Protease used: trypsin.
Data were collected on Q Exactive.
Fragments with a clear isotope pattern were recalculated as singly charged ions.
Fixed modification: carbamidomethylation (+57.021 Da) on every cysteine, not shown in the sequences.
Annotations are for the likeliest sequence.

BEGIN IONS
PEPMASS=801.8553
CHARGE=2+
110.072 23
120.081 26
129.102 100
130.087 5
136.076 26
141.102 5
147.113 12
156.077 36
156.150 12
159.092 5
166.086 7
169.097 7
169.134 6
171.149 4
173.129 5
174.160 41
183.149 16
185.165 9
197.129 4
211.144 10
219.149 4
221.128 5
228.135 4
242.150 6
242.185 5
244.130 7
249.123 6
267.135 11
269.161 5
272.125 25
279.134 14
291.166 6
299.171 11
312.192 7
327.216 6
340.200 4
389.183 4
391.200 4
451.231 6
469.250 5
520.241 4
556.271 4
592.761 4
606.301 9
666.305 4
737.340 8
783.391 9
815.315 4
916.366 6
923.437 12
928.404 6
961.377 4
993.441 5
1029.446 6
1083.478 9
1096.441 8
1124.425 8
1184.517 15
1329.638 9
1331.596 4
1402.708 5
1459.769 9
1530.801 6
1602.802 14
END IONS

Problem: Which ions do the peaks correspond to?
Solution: 156.08 -> y1; 269.16 -> y2; 340.20 -> y3; 469.25 -> y4; 606.30 -> y5; 737.34 -> y6; 923.44 -> y8; 1083.48 -> y9; 1184.52 -> y10; 592.76 -> y10^2; 1331.60 -> y11; 666.31 -> y11^2; 272.13 -> b3; 520.24 -> b5; 451.23 -> y4-H2O; 244.13 -> a3; 110.07 -> imm. H; 120.08 -> imm. F

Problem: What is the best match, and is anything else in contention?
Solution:
- GDVFTCSVMHEALH (0.99)